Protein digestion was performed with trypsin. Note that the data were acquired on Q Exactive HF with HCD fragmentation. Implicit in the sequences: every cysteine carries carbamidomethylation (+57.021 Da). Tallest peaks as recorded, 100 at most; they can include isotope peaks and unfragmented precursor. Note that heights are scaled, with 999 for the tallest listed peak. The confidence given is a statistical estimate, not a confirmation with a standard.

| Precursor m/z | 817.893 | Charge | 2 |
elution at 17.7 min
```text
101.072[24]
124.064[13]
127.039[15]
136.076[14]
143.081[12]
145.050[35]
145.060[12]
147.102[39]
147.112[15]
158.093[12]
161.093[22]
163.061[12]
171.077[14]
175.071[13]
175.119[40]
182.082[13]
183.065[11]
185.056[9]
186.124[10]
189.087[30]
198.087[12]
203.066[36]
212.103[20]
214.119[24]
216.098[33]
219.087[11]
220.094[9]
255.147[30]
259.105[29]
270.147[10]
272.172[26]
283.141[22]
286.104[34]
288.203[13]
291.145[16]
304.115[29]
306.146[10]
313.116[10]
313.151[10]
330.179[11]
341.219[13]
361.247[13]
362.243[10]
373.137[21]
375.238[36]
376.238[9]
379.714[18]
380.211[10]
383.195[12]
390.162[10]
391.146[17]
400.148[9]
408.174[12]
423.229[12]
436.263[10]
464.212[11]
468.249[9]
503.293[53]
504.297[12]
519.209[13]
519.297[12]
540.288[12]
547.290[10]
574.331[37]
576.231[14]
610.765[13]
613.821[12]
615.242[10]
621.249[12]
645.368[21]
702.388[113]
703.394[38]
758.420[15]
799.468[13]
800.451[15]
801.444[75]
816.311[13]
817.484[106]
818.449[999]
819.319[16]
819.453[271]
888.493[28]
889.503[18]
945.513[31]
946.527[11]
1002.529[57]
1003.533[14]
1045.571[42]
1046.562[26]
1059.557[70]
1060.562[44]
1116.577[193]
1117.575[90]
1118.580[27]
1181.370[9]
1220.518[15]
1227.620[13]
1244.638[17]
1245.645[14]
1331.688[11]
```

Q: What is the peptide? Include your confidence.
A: TSDSQGGGGSVGAAGASLR (0.99)

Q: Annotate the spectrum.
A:
| m/z | ion |
|---|---|
| 101.072 | Q immonium |
| 143.081 | internal AA |
| 145.060 | internal GS |
| 158.093 | y1-17 |
| 161.093 | a2 |
| 171.077 | b2-18 |
| 175.071 | internal SD-28 |
| 175.119 | y1 |
| 185.056 | internal SD-18 |
| 189.087 | b2 |
| 198.087 | internal SQ-18 |
| 203.066 | internal SD |
| 216.098 | internal SQ |
| 259.105 | internal GGGS |
| 286.104 | b3-18 |
| 288.203 | y2 |
| 304.115 | b3 |
| 373.137 | b4-18 |
| 375.238 | y3 |
| 376.238 | y3 iso1 |
| 391.146 | b4 |
| 503.293 | y5 |
| 504.297 | y5 iso1 |
| 519.209 | b5 |
| 574.331 | y6 |
| 576.231 | b6 |
| 613.821 | y15-18^2 |
| 615.242 | b7-18 |
| 645.368 | y7 |
| 702.388 | y8 |
| 703.394 | y8 iso1 |
| 888.493 | y10 |
| 889.503 | y10 iso1 |
| 945.513 | y11 |
| 1002.529 | y12 |
| 1003.533 | y12 iso1 |
| 1059.557 | y13 |
| 1060.562 | y13 iso1 |
| 1116.577 | y14 |
| 1117.575 | y14 iso1 |
| 1118.580 | y14 iso2 |
| 1227.620 | y15-17 |
| 1244.638 | y15 |
| 1245.645 | y15 iso1 |

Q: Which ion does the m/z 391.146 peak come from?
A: It is b4 at m/z 391.146: the first 4 residues (TSDS), charge 1+.

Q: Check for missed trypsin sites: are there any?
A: No site was missed.